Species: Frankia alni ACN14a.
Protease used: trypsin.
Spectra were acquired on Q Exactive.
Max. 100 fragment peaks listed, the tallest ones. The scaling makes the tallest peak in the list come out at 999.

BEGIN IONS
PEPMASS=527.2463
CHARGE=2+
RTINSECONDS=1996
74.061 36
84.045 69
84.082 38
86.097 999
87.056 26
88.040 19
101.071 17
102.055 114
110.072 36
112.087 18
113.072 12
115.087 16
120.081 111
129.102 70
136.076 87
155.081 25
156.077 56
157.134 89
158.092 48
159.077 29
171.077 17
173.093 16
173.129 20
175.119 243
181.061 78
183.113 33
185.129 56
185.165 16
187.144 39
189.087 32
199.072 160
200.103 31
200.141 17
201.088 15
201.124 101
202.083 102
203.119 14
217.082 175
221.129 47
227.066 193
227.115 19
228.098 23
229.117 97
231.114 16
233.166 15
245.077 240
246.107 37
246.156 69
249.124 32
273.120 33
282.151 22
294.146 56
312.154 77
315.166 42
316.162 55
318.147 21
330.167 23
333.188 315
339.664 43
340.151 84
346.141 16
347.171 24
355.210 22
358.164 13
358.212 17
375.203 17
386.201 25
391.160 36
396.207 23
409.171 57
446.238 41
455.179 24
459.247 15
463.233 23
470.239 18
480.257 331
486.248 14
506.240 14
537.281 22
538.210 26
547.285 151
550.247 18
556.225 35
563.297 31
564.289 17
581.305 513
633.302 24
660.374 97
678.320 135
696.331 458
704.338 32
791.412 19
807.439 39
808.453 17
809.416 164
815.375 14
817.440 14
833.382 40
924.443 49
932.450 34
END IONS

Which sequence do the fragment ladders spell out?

The precursor, m/z 527.2463 with charge state 2+, has neutral mass 1052.478 Da.

y fragments, read from the C-terminus, starting with one water and one proton (19.018):
y1 175.119: +156.101 = R
y2 246.156: +71.037 = A
y3 333.188: +87.032 = S
y4 480.257: +147.069 = F
y5 581.305: +101.048 = T
y6 696.331: +115.026 = D
y7 809.416: +113.085 = L/I
y8 924.443: +115.027 = D
Beyond the last y ion, up to the whole peptide (MH+): 129.04 = E

The b ions, taken from the N-terminus, build up from a proton (1.007):
b2 245.077: +244.070 = a gap that fits D + E, or M(+15.99) + P (order open)
b3 358.164: +113.087 = L/I

Calculated mass 1052.477 Da; matched peptide EDLDTFSAR. The mass differences alone cannot distinguish L from I.

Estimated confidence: high, 99%
Explained peaks: 175.119 y1 +R; 246.156 y2 +A; 333.188 y3 +S; 480.257 y4 +F; 581.305 y5 +T; 696.331 y6 +D; 809.416 y7 +L; 924.443 y8 +D; 245.077 b2 +ED; 358.164 b3 +L; 158.092 y1-17; 316.162 y3-17; 463.233 y4-17; 563.297 y5-18; 282.151 y5-18^2; 678.320 y6-18; 339.664 y6-18^2; 791.412 y7-18; 396.207 y7-18^2; 227.066 b2-18; 340.151 b3-18; 455.179 b4-18; 556.225 b5-18; 102.055 a1; 217.082 a2; 330.167 a3; 159.077 internal SA; 201.124 internal DL-28; 221.129 internal TF-28; 229.117 internal DL; 231.114 internal TF-18; 249.124 internal TF; 74.061 T immonium; 84.045 E-18 immonium; 86.097 L/I immonium; 88.040 D immonium; 112.087 R-17 immonium; 120.081 F immonium